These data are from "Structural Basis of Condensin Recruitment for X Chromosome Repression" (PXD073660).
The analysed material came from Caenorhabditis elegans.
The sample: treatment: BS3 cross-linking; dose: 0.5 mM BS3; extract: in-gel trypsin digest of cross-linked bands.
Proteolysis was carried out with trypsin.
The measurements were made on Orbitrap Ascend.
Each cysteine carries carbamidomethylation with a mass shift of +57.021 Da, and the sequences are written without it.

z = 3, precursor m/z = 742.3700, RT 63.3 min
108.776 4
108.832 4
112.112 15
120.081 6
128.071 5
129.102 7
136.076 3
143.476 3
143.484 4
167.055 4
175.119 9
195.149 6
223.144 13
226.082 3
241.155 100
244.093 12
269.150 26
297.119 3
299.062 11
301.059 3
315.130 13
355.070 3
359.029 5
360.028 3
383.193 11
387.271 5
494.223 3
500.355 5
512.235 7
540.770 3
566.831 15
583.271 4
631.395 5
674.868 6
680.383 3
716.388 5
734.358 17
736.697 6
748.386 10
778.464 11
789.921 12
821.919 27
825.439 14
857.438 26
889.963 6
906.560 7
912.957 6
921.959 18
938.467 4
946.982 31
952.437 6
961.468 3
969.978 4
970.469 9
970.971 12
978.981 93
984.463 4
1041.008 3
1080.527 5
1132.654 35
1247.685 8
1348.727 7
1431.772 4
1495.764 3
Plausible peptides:
1) [+26.0157]-EINEAFM[+15.9949]TDPEKFMLLVR - 0.90
PTMs: an acetaldehyde adduct on the N-terminus and oxidation on M7
Theoretical neutral mass: 2224.0908 Da
Mass error: -1.2 ppm
Explained intensity: 82%
Bonds covered: 14 of 17
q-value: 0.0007
Protein: Zinc finger protein sdc-3 (sdc-3, P34706)
Residues: 1822-1839
Protein's organism: Caenorhabditis elegans
Neutral mass: 2224.088 Da
Order not shown by the fragments: E1-I2, P10-E11, L16-V17
Ion assignments: [(120.08, "imm. F"), (128.07, "a1"), (175.12, "y1"), (226.08, "int NE-H2O"), (241.16, "a2"), (244.09, "int NE"), (269.15, "b2"), (297.12, "int NEA-H2O"), (315.13, "int NEA"), (383.19, "b3"), (387.27, "y3"), (494.22, "b4-H2O"), (500.36, "y4"), (512.24, "b4"), (566.83, "y9^2+"), (583.27, "b5"), (631.40, "y5"), (674.87, "y11^2+"), (716.39, "y12-CH4SO^2+"), (736.70, "precursor-NH3^3+"), (748.39, "y12^2+"), (778.46, "y6"), (789.92, "y13-CH4SO^2+"), (821.92, "y13^2+"), (825.44, "y14-CH4SO^2+"), (857.44, "y14^2+"), (889.96, "y15-CH4SO^2+"), (906.56, "y7"), (912.96, "y15-H2O^2+"), (921.96, "y15^2+"), (946.98, "y16-CH4SO^2+"), (969.98, "y16-H2O^2+"), (970.47, "y16-NH3^2+"), (970.97, "y16-NH3^2+ 13C"), (978.98, "y16^2+"), (1132.65, "y9"), (1247.69, "y10"), (1348.73, "y11"), (1431.77, "y12-CH4SO"), (1495.76, "y12")]